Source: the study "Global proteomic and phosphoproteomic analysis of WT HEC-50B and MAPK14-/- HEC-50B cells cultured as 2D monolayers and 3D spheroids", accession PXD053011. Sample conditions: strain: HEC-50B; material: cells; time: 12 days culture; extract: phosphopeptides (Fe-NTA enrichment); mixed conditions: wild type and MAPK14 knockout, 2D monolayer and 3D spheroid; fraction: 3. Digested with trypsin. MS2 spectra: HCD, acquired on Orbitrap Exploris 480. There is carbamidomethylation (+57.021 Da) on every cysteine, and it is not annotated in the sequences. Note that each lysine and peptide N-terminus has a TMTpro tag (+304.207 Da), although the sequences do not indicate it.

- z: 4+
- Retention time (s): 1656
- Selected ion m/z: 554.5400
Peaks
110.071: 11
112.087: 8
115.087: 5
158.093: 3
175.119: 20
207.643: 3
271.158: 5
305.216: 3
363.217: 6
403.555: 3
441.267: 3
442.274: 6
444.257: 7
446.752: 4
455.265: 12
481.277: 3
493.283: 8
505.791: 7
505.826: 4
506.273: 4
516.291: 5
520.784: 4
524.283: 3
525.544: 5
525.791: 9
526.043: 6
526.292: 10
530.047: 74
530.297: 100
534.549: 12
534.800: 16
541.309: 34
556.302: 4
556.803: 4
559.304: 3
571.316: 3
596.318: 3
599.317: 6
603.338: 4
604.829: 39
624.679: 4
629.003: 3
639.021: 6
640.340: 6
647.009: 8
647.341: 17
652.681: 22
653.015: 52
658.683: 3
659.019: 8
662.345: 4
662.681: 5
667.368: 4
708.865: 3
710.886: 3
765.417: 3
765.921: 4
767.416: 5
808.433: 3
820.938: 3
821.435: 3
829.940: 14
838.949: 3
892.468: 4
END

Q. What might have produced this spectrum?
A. HES[Phospho]LRPAAGQSRPPTAR
Probability: 99%
Alternative assignments: n/a

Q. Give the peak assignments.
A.
175.119 → y1+ +R
444.257 → y4+ +PTA
541.309 → y5+ +P
271.158 → y5++
520.784 → y10++
556.302 → y11++ +A
604.829 → y12++ +P
403.555 → y12+++
493.283 → y14+++ +LR
442.274 → b1+ +H
571.316 → b2+ +E
158.093 → y1-NH3+
524.283 → y5-NH3+
767.416 → y7-NH3+
596.318 → y12-NH3++
640.340 → b3-H3PO4+
455.265 → b5-H3PO4++
603.338 → b9-H3PO4++
667.368 → b10-H3PO4++
710.886 → b11-H3PO4++
530.047 → prec-H3PO4++++
110.071 → Imm-H
112.087 → Imm-R-NH3
305.216 → tag ion
530.297 → prec-H3PO4++++ M+1
556.803 → y11++ M+1

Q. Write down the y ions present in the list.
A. y1, y4, y5, y10, y11, y12 and y14.